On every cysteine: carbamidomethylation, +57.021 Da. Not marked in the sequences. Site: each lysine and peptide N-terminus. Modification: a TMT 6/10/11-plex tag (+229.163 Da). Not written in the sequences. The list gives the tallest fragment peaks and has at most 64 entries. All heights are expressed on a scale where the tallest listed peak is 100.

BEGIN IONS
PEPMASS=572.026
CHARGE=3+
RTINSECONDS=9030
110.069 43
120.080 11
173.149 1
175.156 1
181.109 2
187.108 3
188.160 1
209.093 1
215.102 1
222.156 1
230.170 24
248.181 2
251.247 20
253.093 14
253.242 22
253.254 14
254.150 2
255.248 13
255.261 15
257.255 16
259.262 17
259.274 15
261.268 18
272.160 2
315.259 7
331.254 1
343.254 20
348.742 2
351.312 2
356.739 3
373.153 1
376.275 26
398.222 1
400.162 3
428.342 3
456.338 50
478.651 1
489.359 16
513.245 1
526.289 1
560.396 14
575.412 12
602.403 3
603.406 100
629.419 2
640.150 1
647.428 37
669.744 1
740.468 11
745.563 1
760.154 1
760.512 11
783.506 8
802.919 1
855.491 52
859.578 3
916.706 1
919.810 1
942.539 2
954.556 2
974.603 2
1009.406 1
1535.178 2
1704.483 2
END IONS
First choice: ILFHDVISAIK 99%
Molecular formula: C76[13C]8H138N16[15N]2O19
Calculated monoisotopic mass: 1713.0595 Da
Intensity explained: 64%
Bond coverage: 10 of 10
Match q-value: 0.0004
Source protein: Phosphoinositide phospholipase C (MGAL_10B037915, A0A8B6FRC2)
Residues: 360-370
Measured neutral mass: 1713.056 Da
Assigned peaks: {"imm(F)": 120.080, "DV-CO internal": 187.108, "DV internal": 215.102, "cleaved tag": 230.170, "HD internal": 253.093, "ISA-H2O internal": 254.150, "ISA internal": 272.160, "a1": 315.259, "b1": 343.254, "y1": 376.275, "FHD internal": 400.162, "a2": 428.342, "b2": 456.338, "y2": 489.359, "LFHD internal": 513.245, "y3": 560.396, "a3": 575.412, "b3": 603.406, "y4-H2O": 629.419, "y4": 647.428, "b4": 740.468, "y5": 760.512, "b5": 855.491, "y6": 859.578, "b6": 954.556, "y7": 974.603}

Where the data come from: The sample derives from Mytilus galloprovincialis. Conditions of this sample: material: oocytes; multiplexed conditions: seawater control, DMSO 1.5 M, ethylene glycol 1.5 M, each cryoprotectant with flash freezing or monitored slow freezing; fraction: 8. Digest: trypsin. MS used: LTQ Orbitrap Elite.